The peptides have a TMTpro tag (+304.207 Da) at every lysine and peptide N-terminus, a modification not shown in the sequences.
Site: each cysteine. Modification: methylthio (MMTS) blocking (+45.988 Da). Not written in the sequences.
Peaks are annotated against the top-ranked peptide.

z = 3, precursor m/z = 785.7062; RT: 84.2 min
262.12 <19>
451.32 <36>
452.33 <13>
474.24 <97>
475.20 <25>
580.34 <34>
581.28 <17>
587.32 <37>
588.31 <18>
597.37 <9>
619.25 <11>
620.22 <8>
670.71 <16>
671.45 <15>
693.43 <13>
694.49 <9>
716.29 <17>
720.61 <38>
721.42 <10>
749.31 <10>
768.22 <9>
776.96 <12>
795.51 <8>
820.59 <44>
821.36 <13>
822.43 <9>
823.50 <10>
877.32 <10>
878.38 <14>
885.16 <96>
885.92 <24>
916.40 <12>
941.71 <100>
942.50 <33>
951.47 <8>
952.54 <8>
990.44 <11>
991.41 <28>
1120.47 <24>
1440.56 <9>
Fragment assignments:
mz,ion
262.12,y2
474.24,y4
587.32,y5
716.29,y6
916.40,y8
795.51,b4
670.71,b9^2
720.61,b10^2
820.59,b12^2
885.16,b13^2
941.71,b14^2
990.44,b15^2
475.20,y4 iso1
588.31,y5 iso1
Match: DMLMEGTEEVEAELPDSR
Match probability: 0.90
Modified residues: only the fixed ones | Molecular formula: C91[13C]7H160N22[15N]2O38S2 | Calculated mass: 2354.0942 Da | Intensity explained: 58% | Cleavages seen: 8 of 17 | From protein: Thyroid receptor-interacting protein 11 (TRIP11, Q15643) | Residues: 36-53

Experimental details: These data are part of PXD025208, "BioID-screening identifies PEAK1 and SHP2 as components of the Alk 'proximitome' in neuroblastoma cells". Derived from Homo sapiens. Conditions of this sample: strain: neuroblastoma cell line expressing inducible ALK-BirA*; material: cells; extract: streptavidin pull-down of biotinylated proteins. The digest was prepared with trypsin. The measurements used Orbitrap Fusion Lumos as the mass spectrometer and CID for fragmentation. Fragments were measured at unit resolution, so match them within 0.5 m/z.